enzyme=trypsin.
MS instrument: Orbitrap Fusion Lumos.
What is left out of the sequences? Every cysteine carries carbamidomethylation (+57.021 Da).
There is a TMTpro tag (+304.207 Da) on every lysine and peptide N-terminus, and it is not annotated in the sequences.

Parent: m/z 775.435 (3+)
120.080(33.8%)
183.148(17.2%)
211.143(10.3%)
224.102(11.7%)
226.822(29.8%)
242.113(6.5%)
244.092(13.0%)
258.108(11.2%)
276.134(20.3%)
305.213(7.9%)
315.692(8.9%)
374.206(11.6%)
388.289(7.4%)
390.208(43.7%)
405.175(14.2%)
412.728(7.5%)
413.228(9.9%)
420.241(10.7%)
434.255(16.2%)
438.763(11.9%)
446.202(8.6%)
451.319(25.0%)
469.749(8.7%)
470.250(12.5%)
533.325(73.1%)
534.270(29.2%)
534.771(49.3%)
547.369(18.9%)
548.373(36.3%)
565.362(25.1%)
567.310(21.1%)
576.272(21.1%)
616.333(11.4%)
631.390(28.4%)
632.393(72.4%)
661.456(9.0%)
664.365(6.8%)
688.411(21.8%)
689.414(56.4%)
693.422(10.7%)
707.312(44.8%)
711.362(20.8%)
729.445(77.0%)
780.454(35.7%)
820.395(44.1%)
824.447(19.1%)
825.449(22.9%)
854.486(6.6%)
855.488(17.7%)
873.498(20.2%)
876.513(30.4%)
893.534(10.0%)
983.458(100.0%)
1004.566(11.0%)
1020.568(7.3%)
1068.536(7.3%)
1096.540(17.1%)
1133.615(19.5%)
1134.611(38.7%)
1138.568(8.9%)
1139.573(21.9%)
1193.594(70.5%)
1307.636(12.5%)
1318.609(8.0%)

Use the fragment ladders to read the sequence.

The uncharged mass of the precursor at m/z 775.435 (3+) is 2323.283 Da.

In the y series, reading runs from the C-terminus and begins at water plus a proton (19.018):
y1 451.319: +432.301 = K(+304.21)
y2 565.362: +114.043 = N
y3 693.422: +128.060 = Q
y4 780.454: +87.032 = S
y5 893.534: +113.080 = L/I
Beyond the last y ion, up to the whole peptide (MH+): 1430.76 = an open gap

The b series goes from the N-terminus, and its starting value is a proton (1.007):
b1 420.241: +419.234 = D with the terminal +304.21
b2 533.325: +113.084 = L/I
b4 729.445: +196.120 = tentatively P + V, order unknown
b5 876.513: +147.068 = F
b6 1004.566: +128.053 = Q
b7 1133.615: +129.049 = E

The complement of y 893.534 lies 298.15 from b 1133.615: an open gap

These steps get as far as DL[196.120]FQE[298.15]LSQNK, leaving the gaps open. Any L could be I.

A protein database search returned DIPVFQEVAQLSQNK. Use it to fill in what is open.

The gap of 196.120 is PV, calculated 196.121.
The gap of 298.15 is VAQ, calculated 298.164.
The whole peptide comes to 2323.303 Da, against 2323.283 measured.

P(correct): 0.90
Explained peaks: 729.445 is b4, 533.325 is b2, 780.454 is y4, 120.080 is imm(F), 876.513 is b5, 565.362 is y2, 451.319 is y1, 1133.615 is b7, 405.175 is internal-FQE, 438.763 is y5-NH3++, 1004.566 is b6, 693.422 is y3, 420.241 is b1, 893.534 is y5, 305.213 is intact tag